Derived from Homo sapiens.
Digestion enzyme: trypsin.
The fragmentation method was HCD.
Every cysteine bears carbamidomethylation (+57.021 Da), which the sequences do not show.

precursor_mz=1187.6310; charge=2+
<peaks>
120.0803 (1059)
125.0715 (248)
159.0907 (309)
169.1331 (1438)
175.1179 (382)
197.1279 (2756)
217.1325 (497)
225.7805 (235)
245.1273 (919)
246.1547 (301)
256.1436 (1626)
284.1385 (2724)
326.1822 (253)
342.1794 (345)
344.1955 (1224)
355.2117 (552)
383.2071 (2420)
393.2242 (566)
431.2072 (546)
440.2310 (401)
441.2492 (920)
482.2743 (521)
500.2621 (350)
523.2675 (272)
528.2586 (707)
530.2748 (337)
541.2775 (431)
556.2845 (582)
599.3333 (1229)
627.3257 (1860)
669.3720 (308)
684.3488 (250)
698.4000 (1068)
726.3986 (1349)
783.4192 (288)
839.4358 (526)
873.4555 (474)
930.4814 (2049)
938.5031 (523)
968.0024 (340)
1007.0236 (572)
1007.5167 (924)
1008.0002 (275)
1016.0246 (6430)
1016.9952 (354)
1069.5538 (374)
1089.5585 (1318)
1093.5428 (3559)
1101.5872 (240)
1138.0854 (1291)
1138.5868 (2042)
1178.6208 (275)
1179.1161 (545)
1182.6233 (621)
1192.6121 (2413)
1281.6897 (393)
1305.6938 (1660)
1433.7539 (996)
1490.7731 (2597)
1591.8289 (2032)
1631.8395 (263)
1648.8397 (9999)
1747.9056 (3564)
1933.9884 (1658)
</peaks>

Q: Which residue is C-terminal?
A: R = arginine.

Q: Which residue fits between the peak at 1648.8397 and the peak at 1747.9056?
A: The residue mass of valine (V) is 99.0684, which matches the gap of 99.0659.

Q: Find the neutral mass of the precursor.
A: The value is 2373.247 Da, the product of (m/z − 1.00728) and 2.

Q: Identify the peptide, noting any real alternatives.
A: VPFPWVGTGQLVYGGFLYFAR
Match confidence: near certain, 99%

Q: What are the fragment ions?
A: 120.0803 imm(F), 159.0907 imm(W), 169.1331 a2, 175.1179 y1, 197.1279 b2, 217.1325 PF-CO internal, 245.1273 PF internal, 246.1547 y2, 256.1436 PW-CO internal, 284.1385 PW internal, 326.1822 b3-H2O, 342.1794 PFP internal, 344.1955 b3, 383.2071 PWV internal, 393.2242 y3, 431.2072 FPW internal, 440.2310 PWVG internal, 441.2492 b4, 528.2586 PFPW internal, 530.2748 FPWV internal, 541.2775 PWVGT internal, 556.2845 y4, 599.3333 a5, 627.3257 b5, 669.3720 y5, 684.3488 PFPWVG internal, 698.4000 a6, 726.3986 b6, 783.4192 b7, 873.4555 y7, 930.4814 y8, 1007.0236 y18-H2O^2, 1007.5167 y18-NH3^2, 1016.0246 y18^2, 1069.5538 b10, 1089.5585 y19^2, 1093.5428 y9, 1138.0854 y20^2, 1138.5868 y20^2 iso1, 1178.6208 precursor-H2O^2, 1179.1161 precursor-NH3^2, 1182.6233 b11, 1192.6121 y10, 1281.6897 b12, 1305.6938 y11, 1433.7539 y12, 1490.7731 y13, 1591.8289 y14, 1648.8397 y15, 1747.9056 y16, 1933.9884 y17